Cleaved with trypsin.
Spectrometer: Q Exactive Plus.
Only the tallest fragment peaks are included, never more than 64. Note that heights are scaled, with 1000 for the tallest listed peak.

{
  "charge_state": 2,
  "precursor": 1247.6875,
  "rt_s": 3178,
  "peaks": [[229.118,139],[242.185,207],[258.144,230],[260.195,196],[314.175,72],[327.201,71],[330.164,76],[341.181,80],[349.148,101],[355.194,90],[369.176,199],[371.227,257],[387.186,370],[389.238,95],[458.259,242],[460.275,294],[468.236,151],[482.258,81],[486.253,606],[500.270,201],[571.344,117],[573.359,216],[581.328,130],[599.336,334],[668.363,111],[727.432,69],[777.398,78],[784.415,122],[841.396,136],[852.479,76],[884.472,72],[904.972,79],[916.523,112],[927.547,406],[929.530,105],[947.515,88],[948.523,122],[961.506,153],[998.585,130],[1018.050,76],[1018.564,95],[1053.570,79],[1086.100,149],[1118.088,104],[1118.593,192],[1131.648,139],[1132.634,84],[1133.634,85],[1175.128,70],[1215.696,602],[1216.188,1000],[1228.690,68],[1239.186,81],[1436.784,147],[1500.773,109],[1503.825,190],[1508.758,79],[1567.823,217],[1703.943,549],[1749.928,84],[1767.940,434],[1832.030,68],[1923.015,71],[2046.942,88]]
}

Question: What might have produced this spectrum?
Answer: {"VETGVIKPGIHAM[Oxidation]FAPSGIIAEIK": "very strong, 99%"}

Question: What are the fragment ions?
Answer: 229.12 is b2+, 242.19 is y2-H2O+, 258.14 is int TGV, 260.20 is y2+, 330.16 is b3+, 355.19 is int PSGI, 369.18 is b4-H2O+, 371.23 is y3-H2O+, 387.19 is b4+, 389.24 is y3+, 458.26 is a5+, 460.28 is y4+, 486.25 is b5+, 571.34 is a6+, 573.36 is y5+, 581.33 is b6-H2O+, 599.34 is b6+, 727.43 is b7+, 784.42 is b15++, 852.48 is y17-CH4SO++, 884.47 is y17++, 904.97 is b18++, 916.52 is y18-CH4SO++, 927.55 is y9+, 948.52 is y18++, 961.51 is b19++, 998.59 is y10+, 1018.05 is b20++, 1053.57 is b21++, 1118.09 is b22++, 1118.59 is b22++ 13C, 1131.65 is b11+, 1133.63 is y22++, 1228.69 is y12-CH4SO+, 1436.78 is y14-CH4SO+, 1500.77 is y14+, 1503.83 is b15-CH4SO+, 1567.82 is b15+, 1703.94 is y17-CH4SO+, 1749.93 is y17-H2O+, 1767.94 is y17+, 1832.03 is y18-CH4SO+

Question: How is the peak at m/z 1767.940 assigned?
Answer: The ion observed at m/z 1767.940 is y17+. It represents the last 17 residues (PGIHAMFAPSGIIAEIK), charge 1+.

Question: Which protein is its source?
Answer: Elongation factor 1 alpha (Q5EUA2), residues 237 to 260.

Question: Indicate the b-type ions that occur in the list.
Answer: b2, b3, b4, b5, b6, b7, b11, b15, b18, b19, b20, b21 and b22.

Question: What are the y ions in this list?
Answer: y2, y3, y4, y5, y9, y10, y14, y17, y18 and y22.